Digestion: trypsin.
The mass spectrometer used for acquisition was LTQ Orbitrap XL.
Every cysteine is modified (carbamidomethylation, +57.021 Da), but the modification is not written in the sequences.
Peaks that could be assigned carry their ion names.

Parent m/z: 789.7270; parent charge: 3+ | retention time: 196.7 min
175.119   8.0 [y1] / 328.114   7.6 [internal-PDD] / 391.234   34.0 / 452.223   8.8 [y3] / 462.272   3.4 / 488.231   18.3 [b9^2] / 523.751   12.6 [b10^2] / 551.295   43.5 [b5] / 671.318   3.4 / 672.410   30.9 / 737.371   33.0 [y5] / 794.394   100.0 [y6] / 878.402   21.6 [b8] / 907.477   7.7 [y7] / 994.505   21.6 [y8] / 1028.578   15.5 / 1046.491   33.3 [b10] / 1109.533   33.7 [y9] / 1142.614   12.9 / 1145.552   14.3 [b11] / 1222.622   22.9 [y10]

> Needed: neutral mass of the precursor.
The m/z less the proton mass (1.00728), all multiplied by 3, is 2366.159 Da.

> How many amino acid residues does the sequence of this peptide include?
The peptide has 21 residues.

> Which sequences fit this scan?
AHQLTPDDPAVLDSLGWVNYR, secure, 99%

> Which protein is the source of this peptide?
Conserved hypothetical TPR repeat protein (PP_0725, Q88PX3), residues 483 to 503.

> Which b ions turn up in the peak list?
b5, b8, b9, b10 and b11.

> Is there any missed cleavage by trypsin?
No.